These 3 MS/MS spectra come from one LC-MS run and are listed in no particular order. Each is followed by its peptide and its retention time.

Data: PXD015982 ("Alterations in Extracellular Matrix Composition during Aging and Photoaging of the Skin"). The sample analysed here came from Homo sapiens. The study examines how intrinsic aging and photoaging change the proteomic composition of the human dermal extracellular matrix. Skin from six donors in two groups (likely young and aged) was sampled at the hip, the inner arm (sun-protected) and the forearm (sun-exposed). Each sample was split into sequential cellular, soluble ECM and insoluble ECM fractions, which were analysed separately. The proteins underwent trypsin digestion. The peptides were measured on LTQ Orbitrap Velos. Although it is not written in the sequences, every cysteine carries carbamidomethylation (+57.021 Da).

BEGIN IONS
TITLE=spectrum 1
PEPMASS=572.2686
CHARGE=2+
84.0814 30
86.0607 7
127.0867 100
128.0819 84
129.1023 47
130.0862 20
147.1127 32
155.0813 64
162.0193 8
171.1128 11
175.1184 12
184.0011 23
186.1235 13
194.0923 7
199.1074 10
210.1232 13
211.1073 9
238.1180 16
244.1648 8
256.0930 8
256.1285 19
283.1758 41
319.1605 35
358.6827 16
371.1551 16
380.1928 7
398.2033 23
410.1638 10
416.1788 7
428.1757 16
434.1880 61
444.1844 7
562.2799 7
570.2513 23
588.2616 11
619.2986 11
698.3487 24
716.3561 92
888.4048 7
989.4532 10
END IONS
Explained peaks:
* 147.1127 = y1 +K
* 319.1605 = y3 +GD
* 434.1880 = y4 +N(deam)
* 562.2799 = y5 +K
* 619.2986 = y6 +G
* 716.3561 = y7 +P
* 358.6827 = y7++
* 888.4048 = y9 +GD
* 989.4532 = y10 +T
* 155.0813 = b2 +GP
* 256.1285 = b3 +T
* 428.1757 = b5 +GD
* 129.1023 = y1-H2O
* 130.0862 = y1-NH3
* 416.1788 = y4-H2O
* 698.3487 = y7-H2O
* 238.1180 = b3-H2O
* 410.1638 = b5-H2O
* 127.0867 = a2
* 171.1128 = int. PT-CO
* 186.1235 = int. GK
* 199.1074 = int. PT
* 283.1758 = int. PGK
* 371.1551 = int. PTGD
* 398.2033 = int. DPGK
* 570.2513 = int. PGKN(deam)GD
* 84.0814 = imm(K-NH3)
Ranking:
1. GPTGDPGKN(deam)GDK (0.99)
Elution time: 1.7 minutes

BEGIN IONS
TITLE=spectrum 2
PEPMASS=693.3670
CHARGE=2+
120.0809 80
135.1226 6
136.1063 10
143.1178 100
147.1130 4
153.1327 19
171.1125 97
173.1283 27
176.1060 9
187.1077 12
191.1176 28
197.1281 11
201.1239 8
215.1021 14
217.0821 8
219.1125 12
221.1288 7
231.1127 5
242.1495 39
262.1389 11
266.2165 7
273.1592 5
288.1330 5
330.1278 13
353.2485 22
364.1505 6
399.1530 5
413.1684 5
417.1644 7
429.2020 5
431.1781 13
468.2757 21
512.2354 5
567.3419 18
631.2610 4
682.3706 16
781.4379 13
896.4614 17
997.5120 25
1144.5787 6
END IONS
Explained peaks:
* 153.1327 = y1 +K(+6)
* 266.2165 = y2 +I
* 353.2485 = y3 +S
* 468.2757 = y4 +D
* 567.3419 = y5 +V
* 682.3706 = y6 +D
* 781.4379 = y7 +V
* 896.4614 = y8 +D
* 997.5120 = y9 +T
* 1144.5787 = y10 +F
* 171.1125 = b2 +GL
* 242.1495 = b3 +A
* 135.1226 = y1-H2O
* 136.1063 = y1-NH3
* 143.1178 = a2
* 173.1283 = int. SI-CO
* 187.1077 = int. DV-CO
* 191.1176 = int. AF-CO
* 201.1239 = int. SI
* 215.1021 = int. DV
* 217.0821 = int. TD
* 219.1125 = int. AF
* 330.1278 = int. DVD
* 364.1505 = int. FTD
* 431.1781 = int. TDVD
* 120.0809 = imm(F)
Ranking:
1. GLAFTDVDVDSIK(+6) (0.99)
Elution time: 54.4 minutes

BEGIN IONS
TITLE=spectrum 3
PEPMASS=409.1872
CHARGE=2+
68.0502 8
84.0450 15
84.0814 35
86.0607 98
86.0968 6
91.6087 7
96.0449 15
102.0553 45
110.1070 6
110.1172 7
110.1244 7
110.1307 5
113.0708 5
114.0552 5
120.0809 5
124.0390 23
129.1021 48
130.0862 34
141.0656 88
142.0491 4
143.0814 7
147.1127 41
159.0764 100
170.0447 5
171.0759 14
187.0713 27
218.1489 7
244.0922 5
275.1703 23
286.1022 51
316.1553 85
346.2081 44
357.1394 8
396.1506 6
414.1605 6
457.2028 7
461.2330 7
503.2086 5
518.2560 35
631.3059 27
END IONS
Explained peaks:
* 147.1127 = y1 +K
* 218.1489 = y2 +A
* 275.1703 = y3 +G
* 346.2081 = y4 +A
* 461.2330 = y5 +D
* 518.2560 = y6 +G
* 631.3059 = y7 +P(ox)
* 316.1553 = y7++
* 187.0713 = b2 +GE
* 357.1394 = b4 +P(ox)G
* 129.1021 = y1-H2O
* 130.0862 = y1-NH3
* 159.0764 = a2
* 143.0814 = int. P(ox)G-CO
* 171.0759 = int. P(ox)G
* 244.0922 = int. GDA
* 286.1022 = int. P(ox)GD
* 414.1605 = int. P(ox)GDAG
* 84.0450 = imm(E-H2O)
* 84.0814 = imm(K-NH3)
* 102.0553 = imm(E)
Ranking:
1. GEP(ox)GDAGAK (0.90)
Elution time: 54.7 minutes